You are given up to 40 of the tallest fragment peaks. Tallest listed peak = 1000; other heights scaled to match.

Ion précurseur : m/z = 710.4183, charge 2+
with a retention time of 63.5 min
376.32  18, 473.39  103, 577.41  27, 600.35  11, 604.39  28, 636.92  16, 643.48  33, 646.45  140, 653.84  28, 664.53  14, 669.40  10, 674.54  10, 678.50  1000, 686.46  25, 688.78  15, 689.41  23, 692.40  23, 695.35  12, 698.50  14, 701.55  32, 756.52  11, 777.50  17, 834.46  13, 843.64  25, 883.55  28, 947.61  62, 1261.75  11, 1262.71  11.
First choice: [TMT6plex]-AM[Oxidation]ESIGLPK[TMT6plex]
How sure: 99%
Modified residues: a TMT 6/10/11-plex tag on the N-terminus, oxidation on M2 and a TMT 6/10/11-plex tag on K9
Error: +0.8 ppm
Share of listed intensity explained: 27%
Bond coverage: 5 of 8
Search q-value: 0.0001
Protein match: Ras GTPase-activating-like protein IQGAP2 (IQGAP2, Q13576)
Position in protein: 119-127
Fragment matches:
376.32,y1
473.39,y2
577.41,b3
643.48,y4
646.45,b4-H2O
701.55,precursor-H2O²⁺
777.50,b5
834.46,b6
843.64,y6
947.61,b7

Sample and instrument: Derived from Homo sapiens. enzyme=trypsin. Spectra from Orbitrap Fusion Lumos, fragmentation method CID. Fragment masses are of low resolution, good to about 0.5 m/z.